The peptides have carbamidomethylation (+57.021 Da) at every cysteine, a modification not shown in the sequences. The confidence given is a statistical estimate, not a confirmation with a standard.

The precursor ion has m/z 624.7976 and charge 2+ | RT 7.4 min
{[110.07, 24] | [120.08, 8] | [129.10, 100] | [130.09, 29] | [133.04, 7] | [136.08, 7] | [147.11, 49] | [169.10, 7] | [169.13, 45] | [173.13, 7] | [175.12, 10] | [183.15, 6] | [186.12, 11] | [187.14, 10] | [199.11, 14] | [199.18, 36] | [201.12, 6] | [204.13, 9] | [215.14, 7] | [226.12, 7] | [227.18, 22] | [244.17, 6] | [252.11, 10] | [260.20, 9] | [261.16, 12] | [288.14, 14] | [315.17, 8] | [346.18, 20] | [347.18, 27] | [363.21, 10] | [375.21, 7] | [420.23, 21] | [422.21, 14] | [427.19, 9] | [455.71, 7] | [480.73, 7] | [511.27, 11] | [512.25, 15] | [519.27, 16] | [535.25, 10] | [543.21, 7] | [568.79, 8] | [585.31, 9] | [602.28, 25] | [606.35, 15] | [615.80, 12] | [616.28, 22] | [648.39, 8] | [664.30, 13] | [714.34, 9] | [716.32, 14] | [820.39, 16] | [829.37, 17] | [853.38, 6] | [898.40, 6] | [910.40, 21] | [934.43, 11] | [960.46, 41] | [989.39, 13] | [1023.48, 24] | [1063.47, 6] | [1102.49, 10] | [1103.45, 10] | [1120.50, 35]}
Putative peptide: KGENGVEDCLK
Probability correct: 99%
Modifications: only the fixed ones
Chemical formula: C50H85N15O20S
Monoisotopic mass: 1247.5816 Da
Precursor error: -0.8 ppm
Intensity explained: 43%
Protein: Isoleucine--tRNA ligase, cytoplasmic (ILS1, P09436)
Protein positions: 743-753
Organism: Saccharomyces cerevisiae
Measured neutral mass: 1247.581 Da
Specificity: one end was not made by the enzyme
Stretches of unproven order: G5-V6
What each peak is: 129.10 y1-H2O | 147.11 y1 | 1120.50 y10 | 130.09 y1-NH3 | 616.28 parent-NH3++ | 420.23 y3 | 829.37 b8 | 820.39 y7 | 664.30 y5 | 989.39 b9 | 615.80 parent-H2O++ | 186.12 b2 | 934.43 y8 | 1102.49 b10 | 535.25 y4 | 1103.45 y10-NH3 | 585.31 b6 | 714.34 b7 | 260.20 y2 | 315.17 b3 | 169.10 b2-NH3 | 133.04 Imm-C(cam) | 1063.47 y9

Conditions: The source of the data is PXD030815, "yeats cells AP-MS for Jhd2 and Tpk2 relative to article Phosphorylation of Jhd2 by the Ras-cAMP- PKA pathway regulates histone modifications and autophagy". The sample was prepared from Saccharomyces cerevisiae. The study asks how glucose availability, via the Ras-cAMP-PKA pathway, regulates histone H3K4 trimethylation through phosphorylation of the demethylase Jhd2 by the PKA subunit Tpk2. Affinity purification-mass spectrometry of tagged Jhd2 and Tpk2 from yeast was used to find interacting proteins and to map Jhd2 phosphorylation sites (S321, S340). Sample details: material: affinity-purified protein complexes from cell lysate; medium: YPD rich medium; time: grown to OD600 1.0; extract: anti-FLAG or IgG bead affinity purification, on-bead trypsin digest. enzyme=trypsin. Fragment spectra were generated by HCD and measured on Q Exactive HF.